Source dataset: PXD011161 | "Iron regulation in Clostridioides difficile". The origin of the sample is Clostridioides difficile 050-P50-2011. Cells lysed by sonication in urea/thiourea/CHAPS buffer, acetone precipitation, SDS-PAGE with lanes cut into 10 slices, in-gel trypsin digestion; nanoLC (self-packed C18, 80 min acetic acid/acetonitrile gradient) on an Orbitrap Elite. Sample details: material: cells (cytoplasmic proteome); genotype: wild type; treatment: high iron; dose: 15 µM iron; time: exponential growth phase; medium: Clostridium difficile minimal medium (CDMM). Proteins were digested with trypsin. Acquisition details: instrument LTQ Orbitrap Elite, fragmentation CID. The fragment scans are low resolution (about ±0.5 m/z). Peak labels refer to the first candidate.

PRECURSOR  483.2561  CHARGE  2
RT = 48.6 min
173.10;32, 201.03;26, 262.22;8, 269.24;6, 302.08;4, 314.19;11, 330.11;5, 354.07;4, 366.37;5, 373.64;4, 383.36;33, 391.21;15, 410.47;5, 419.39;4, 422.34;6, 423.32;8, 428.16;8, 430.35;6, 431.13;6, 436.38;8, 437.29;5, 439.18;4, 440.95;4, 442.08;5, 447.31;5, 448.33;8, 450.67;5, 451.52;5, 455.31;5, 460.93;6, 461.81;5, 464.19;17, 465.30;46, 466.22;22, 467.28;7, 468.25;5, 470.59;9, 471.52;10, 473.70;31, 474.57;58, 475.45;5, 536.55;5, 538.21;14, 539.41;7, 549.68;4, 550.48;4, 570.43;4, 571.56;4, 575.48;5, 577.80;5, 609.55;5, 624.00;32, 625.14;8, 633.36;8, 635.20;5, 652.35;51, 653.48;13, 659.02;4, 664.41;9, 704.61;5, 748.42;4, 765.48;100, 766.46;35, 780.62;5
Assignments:
y2+ +SR	262.22
y3+ +E	391.21
y4+ +F	538.21
y5+ +N	652.35
y6+ +I	765.48
y6++	383.36
b2+ +SI	201.03
b3+ +I	314.19
b4+ +N	428.16
y6-NH3+	748.42
a2+	173.10
precursor-H2O++	474.57
y5+ M+1	653.48
y6+ M+1	766.46
Peptide candidates:
- SIINFESR (confidence 0.99)
Modifications: none
Chemical formula: C42H68N12O14
Monoisotopic mass: 964.4978 Da
Matched intensity: 51%
Backbone bonds with an ion: 5 of 7
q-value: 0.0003
Protein's organism: Clostridioides difficile
Observed mass: 964.498 Da
Order taken from the database: S1-I2, S7-R8